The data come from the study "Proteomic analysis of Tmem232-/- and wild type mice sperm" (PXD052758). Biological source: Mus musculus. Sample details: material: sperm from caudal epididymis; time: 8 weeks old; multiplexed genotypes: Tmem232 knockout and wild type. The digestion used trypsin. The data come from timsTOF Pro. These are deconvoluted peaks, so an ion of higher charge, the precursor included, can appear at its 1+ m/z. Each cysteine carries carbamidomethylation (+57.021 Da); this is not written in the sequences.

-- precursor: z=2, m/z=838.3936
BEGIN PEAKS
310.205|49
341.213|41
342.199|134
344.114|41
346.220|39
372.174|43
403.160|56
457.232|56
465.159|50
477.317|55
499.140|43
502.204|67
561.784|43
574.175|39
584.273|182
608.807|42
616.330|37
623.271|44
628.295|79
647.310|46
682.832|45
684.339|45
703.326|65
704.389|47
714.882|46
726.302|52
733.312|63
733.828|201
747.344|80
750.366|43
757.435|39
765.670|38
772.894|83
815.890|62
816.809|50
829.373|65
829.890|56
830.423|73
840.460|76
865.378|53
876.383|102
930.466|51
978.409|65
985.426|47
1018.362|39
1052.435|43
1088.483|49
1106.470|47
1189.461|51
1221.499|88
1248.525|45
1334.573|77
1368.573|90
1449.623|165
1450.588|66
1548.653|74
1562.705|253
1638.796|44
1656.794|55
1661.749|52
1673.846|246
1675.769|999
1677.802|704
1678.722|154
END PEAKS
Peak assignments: {"342.199": "b3", "584.273": "y6", "747.344": "y7", "829.373": "parent-H2O++", "829.890": "parent-NH3++", "876.383": "y8", "1088.483": "y10-H2O", "1106.470": "y10", "1221.499": "y11", "1334.573": "y12", "1449.623": "y13", "1562.705": "y14", "1675.769": "parent"}
Top candidate: LLDIDETEYHADGGK (99%)
Chemical formula: C72H110N18O28
Monoisotopic mass: 1674.7737 Da
Intensity explained: 38%
Backbone bonds with an ion: 8 of 14
Protein match: Receptor tyrosine-protein kinase erbB-2 (Erbb2, P70424)
Species: Mus musculus